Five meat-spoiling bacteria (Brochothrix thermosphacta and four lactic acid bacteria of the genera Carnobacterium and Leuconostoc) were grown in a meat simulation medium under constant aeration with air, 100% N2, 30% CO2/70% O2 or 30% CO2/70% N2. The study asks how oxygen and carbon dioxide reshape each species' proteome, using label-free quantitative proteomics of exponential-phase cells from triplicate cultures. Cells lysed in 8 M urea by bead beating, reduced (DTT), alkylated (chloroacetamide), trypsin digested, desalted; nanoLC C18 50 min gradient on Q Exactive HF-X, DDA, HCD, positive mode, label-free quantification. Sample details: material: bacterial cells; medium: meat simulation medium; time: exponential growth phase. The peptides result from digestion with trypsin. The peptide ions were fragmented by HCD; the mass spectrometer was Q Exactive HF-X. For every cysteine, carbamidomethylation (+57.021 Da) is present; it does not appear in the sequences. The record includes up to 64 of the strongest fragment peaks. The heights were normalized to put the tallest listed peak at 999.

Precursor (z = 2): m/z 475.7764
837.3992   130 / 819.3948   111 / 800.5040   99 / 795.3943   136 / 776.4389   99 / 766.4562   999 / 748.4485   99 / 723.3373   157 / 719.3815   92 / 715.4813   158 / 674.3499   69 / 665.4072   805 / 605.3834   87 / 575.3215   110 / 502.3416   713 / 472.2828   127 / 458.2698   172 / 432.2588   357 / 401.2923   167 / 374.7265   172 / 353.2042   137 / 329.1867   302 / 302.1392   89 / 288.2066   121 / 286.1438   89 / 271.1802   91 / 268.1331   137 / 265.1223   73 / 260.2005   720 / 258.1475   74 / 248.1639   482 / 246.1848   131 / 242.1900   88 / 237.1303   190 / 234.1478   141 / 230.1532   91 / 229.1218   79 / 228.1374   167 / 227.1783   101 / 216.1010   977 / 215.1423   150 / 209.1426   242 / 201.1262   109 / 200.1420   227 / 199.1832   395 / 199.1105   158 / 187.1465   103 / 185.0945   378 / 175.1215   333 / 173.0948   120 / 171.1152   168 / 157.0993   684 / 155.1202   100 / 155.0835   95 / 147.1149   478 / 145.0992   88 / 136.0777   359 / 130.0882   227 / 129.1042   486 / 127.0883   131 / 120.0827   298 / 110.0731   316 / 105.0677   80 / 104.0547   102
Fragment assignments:
- imm Y, 136.0777
- a2, 157.0993
- y1, 175.1215
- b2, 185.0945
- a3, 258.1475
- b3-H2O, 268.1331
- y2-NH3, 271.1802
- b3, 286.1438
- y2, 288.2066
- y6-H2O(2+), 374.7265
- y3, 401.2923
- y7(2+), 432.2588
- y4, 502.3416
- y5, 665.4072
- y6-H2O, 748.4485
- y6, 766.4562
Likeliest peptide: SPTYTIIR (medium); else SPTYTLIR (very low)
The I/L forms fit the peaks equally well.
Observed mass: 949.538 Da